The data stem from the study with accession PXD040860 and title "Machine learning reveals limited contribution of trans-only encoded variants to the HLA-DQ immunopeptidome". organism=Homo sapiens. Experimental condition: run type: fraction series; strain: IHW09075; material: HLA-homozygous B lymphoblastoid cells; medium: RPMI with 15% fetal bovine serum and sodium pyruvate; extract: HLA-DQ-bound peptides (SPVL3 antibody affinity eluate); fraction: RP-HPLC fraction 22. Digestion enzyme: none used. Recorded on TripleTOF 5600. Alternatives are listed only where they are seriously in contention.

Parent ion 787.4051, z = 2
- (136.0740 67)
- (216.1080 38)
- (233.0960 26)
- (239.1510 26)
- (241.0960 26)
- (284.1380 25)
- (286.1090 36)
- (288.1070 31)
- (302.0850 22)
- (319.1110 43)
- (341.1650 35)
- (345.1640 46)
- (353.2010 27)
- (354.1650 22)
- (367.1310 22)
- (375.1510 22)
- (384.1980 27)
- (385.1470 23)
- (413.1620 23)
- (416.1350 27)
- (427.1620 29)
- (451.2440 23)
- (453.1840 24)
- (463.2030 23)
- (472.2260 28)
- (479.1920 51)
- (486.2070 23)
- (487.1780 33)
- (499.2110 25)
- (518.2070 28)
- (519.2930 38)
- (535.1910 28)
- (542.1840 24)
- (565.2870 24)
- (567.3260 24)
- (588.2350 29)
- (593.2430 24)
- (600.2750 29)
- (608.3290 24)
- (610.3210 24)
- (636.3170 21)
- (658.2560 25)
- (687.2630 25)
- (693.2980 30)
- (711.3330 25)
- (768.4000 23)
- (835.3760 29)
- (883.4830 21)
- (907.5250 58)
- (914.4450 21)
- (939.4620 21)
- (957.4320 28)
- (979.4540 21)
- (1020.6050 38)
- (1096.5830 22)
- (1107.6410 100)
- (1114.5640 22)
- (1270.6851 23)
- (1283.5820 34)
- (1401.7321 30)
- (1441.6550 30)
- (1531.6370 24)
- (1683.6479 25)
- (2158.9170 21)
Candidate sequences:
* DSTYSLSSTLTLSKA (confidence 90%)
Chemical formula: C67H112N16O27
Measured neutral mass: 1572.796 Da
Marked peaks:
136.0740,imm(Y)
286.1090,b(3)-H2O
907.5250,y(9)
1020.6050,y(10)
1107.6410,y(11)
1270.6851,y(12)